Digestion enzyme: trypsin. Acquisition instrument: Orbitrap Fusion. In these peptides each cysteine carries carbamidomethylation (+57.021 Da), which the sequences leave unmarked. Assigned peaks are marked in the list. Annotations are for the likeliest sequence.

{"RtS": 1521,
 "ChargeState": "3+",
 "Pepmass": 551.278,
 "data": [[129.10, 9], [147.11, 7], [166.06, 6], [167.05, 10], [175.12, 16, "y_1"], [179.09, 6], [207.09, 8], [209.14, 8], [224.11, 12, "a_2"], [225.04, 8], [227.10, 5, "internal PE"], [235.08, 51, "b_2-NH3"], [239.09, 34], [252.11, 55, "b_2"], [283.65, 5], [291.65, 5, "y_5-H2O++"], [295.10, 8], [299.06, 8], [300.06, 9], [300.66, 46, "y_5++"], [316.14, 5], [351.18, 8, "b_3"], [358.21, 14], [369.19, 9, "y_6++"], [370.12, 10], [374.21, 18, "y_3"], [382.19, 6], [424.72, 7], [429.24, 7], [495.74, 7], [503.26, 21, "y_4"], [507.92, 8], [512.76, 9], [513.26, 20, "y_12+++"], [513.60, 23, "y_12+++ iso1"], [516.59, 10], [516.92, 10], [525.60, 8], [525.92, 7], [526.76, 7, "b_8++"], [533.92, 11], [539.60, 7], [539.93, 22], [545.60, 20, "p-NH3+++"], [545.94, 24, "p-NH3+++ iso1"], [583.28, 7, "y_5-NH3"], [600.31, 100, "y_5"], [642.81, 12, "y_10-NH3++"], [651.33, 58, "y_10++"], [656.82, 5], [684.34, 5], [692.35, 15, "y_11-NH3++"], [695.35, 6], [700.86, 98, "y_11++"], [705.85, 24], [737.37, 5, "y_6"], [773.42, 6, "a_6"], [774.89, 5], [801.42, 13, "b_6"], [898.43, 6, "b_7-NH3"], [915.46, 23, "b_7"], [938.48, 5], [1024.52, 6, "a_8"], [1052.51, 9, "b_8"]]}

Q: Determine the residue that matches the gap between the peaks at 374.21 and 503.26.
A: The gap is 129.05, which matches glutamate (E), residue mass 129.04.

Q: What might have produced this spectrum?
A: NHVFRFNHPEQAR
Probability correct: 0.99